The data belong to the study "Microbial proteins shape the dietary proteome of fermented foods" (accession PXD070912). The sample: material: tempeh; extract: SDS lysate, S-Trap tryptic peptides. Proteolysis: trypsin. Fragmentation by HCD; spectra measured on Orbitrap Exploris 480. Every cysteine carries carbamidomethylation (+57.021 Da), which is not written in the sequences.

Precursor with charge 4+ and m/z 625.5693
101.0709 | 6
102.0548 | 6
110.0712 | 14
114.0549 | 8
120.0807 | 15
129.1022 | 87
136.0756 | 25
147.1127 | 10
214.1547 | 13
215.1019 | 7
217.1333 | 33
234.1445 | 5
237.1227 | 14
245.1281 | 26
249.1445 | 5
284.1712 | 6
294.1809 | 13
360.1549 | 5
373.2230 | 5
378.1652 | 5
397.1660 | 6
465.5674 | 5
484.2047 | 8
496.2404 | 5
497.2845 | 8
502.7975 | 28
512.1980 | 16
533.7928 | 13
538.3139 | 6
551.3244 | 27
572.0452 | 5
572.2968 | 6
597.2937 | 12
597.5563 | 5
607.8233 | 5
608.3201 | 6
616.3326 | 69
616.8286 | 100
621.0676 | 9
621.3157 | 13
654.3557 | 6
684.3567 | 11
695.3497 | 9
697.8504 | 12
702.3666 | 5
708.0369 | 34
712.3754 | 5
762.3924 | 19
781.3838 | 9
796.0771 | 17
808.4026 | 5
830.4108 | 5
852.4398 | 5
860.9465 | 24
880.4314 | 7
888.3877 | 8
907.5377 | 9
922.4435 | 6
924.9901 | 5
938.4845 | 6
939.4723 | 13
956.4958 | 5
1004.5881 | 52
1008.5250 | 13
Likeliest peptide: [Acetyl]-ATYAAMKPTKPGLEESQEQIHK
Confidence: high
Molecular formula: C109H175N29O36S | Precursor mass error: +0.2 ppm | Bond coverage: 10 of 21 | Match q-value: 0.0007
Fragment matches: imm. Q (101.0709), imm. E (102.0548), imm. H (110.0712), b1 (114.0549), y1-H2O (129.1022), imm. Y (136.0756), y1 (147.1127), b2 (215.1019), y2 (284.1712), b3-H2O (360.1549), b3 (378.1652), y12+++ (465.5674), y20++++ (572.0452), y20++++ isotope (572.2968), prec-H2O++++ (621.0676), prec-NH3++++ (621.3157), y5 (654.3557), y18+++ (684.3567), y12++ (697.8504), y19+++ (708.0369), y20+++ (762.3924), y21+++ (796.0771), y15-NH3++ (852.4398), y15++ (860.9465), y16++ (924.9901)